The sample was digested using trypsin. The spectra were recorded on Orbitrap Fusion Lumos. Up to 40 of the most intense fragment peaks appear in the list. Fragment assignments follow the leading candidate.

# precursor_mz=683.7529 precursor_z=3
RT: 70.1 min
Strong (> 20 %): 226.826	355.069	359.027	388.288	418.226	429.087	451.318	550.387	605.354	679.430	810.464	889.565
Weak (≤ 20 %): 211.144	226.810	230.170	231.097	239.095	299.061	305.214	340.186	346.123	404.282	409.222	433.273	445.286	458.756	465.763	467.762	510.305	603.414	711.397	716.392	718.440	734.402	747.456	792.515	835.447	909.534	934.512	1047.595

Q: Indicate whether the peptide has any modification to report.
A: Yes. To report: a TMTpro tag on K6 and a TMTpro tag on K13.

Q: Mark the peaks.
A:
y1 +K(tmtpro) 451.318
y2 +V 550.387
y3 +E 679.430
y4 +L 792.515
y5 +P 889.565
y5++ 445.286
b6 934.512
b6++ 467.762
b7 +I 1047.595
b6-H2O++ 458.756
internal-PLE 340.186
internal-TED 346.123
internal-GK(tmtpro)I 603.414
internal-DGK(tmtpro) 605.354
internal-DGK(tmtpro)I 718.440
internal-EDGK(tmtpro) 734.402
cleaved tag 305.214

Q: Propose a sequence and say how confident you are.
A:
1. VTEDGK(tmtpro)ILPLEVK(tmtpro) (confidence 0.99)

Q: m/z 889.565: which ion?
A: The ion at m/z 889.565 is y5, corresponding to the last 5 residues (PLEVK), charge 1+.

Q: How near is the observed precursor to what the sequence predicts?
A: The error is -0.5 ppm, given a calculated m/z of 683.7532.